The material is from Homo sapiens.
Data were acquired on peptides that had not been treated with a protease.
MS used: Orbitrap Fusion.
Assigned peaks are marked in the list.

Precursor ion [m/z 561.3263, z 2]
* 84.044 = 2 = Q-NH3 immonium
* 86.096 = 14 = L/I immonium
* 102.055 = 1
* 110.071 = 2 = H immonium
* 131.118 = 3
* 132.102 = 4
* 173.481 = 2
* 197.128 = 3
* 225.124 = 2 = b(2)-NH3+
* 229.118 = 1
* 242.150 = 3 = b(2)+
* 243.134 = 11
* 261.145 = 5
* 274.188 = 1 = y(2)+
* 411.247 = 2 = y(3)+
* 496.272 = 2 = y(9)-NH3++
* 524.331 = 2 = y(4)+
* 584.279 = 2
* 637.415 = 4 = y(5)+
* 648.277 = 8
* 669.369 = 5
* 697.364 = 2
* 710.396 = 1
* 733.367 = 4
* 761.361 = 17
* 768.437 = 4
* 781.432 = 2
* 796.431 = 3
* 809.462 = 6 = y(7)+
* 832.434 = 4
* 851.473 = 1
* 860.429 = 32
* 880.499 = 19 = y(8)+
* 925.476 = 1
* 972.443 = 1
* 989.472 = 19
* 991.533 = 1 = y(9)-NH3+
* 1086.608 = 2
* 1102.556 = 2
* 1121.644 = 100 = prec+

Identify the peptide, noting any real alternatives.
{"LQAGDILHRV": "secure, 99%"}
Looks chimeric with: RTM[+15.9949]ENLVEL/2 at m/z 560.79, with y(1)+ (132.102); y(2)+ (261.145); b(5)+ (648.277); b(6)+ (761.361); b(7)+ (860.429); b(8)+ (989.472)